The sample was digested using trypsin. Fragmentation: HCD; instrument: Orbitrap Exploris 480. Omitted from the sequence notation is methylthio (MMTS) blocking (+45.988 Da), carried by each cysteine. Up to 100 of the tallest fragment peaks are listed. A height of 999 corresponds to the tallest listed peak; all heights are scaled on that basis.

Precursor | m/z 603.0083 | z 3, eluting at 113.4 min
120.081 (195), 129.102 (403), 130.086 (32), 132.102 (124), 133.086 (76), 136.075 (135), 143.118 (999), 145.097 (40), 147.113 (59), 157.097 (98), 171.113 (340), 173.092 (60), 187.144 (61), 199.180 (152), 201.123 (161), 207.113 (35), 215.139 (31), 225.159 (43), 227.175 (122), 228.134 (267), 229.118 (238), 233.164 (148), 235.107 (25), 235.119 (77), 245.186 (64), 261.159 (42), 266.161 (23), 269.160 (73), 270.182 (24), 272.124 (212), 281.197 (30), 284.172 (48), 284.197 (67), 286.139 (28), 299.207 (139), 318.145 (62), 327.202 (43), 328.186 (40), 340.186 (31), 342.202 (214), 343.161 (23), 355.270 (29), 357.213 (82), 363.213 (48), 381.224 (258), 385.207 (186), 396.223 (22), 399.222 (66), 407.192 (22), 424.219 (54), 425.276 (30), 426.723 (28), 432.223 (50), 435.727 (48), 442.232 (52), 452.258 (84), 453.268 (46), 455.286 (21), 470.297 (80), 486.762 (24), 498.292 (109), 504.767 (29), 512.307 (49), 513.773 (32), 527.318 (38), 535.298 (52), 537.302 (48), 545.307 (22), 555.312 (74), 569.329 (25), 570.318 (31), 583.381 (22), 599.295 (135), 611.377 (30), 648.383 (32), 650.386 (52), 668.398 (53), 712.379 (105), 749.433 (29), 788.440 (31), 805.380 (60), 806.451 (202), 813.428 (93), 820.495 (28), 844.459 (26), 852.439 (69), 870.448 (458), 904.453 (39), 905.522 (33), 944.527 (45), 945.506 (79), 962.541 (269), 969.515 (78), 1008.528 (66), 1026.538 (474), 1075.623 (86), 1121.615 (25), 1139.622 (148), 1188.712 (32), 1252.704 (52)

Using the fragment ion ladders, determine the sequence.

The precursor, m/z 603.0083 with charge state 3+, has neutral mass 1806.003 Da.

y ladder from the C-terminus, baseline water + proton = 19.018:
y1 147.113: +128.095 = K
y2 284.172: +137.059 = H
y3 381.224: +97.052 = P
y4 452.258: +71.034 = A
y5 599.295: +147.037 = M(+15.99)
y6 712.379: +113.084 = L/I
y7 813.428: +101.049 = T
y8 870.448: +57.020 = G
y9 969.515: +99.067 = V
y10 1026.538: +57.023 = G
y11 1139.622: +113.084 = L/I
y12 1252.704: +113.082 = L/I
Taking the last y ion from MH+ leaves 554.31 = an open gap

b series | from N-terminus | start H+ (1.007):
b2 171.113: +170.106 = perhaps A + V, or G + L/I (order unknown)
b3 228.134: +57.021 = G
b4 327.202: +99.068 = V
b5 442.232: +115.030 = D
b6 555.312: +113.080 = L/I
b7 668.398: +113.086 = L/I

Reading, N- to C-terminus: (170.106 Da)GVDLLLGVGTLM[Oxidation]APHK (unresolved stretches are given as masses). L is written for L/I.

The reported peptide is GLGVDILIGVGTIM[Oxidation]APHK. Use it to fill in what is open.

- GL: calculated 170.106, observed 170.106
The whole peptide comes to 1806.007 Da, against 1806.003 measured.

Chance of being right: 99%
Matched peaks:
| m/z | ion |
|---|---|
| 147.113 | y1 |
| 284.172 | y2 |
| 381.224 | y3 |
| 452.258 | y4 |
| 599.295 | y5 |
| 712.379 | y6 |
| 813.428 | y7 |
| 870.448 | y8 |
| 435.727 | y8(2+) |
| 969.515 | y9 |
| 1026.538 | y10 |
| 513.773 | y10(2+) |
| 1139.622 | y11 |
| 570.318 | y11(2+) |
| 1252.704 | y12 |
| 171.113 | b2 |
| 228.134 | b3 |
| 327.202 | b4 |
| 442.232 | b5 |
| 555.312 | b6 |
| 668.398 | b7 |
| 129.102 | y1-H2O |
| 130.086 | y1-NH3 |
| 266.161 | y2-H2O |
| 363.213 | y3-H2O |
| 535.298 | y5-CH4SO |
| 648.383 | y6-CH4SO |
| 749.433 | y7-CH4SO |
| 806.451 | y8-CH4SO |
| 852.439 | y8-H2O |
| 426.723 | y8-H2O(2+) |
| 905.522 | y9-CH4SO |
| 962.541 | y10-CH4SO |
| 1008.528 | y10-H2O |
| 504.767 | y10-H2O(2+) |
| 1075.623 | y11-CH4SO |
| 1121.615 | y11-H2O |
| 1188.712 | y12-CH4SO |
| 424.219 | b5-H2O |
| 537.302 | b6-H2O |
| 650.386 | b7-H2O |
| 820.495 | b9-H2O |
| 143.118 | a2 |
| 299.207 | a4 |
| 527.318 | a6 |
| 157.097 | internal-GV |
| 187.144 | internal-TI-CO |
| 199.180 | internal-IL-CO |
| 201.123 | internal-DI-CO |
| 215.139 | internal-TI |
| 227.175 | internal-IL |
| 229.118 | internal-DI |
| 235.119 | internal-PH |
| 270.182 | internal-LGV |
| 272.124 | internal-GVD |
| 284.197 | internal-LIG |
| 328.186 | internal-VDI |
| 342.202 | internal-DIL |
| 385.207 | internal-LGVD |
| 455.286 | internal-DILI |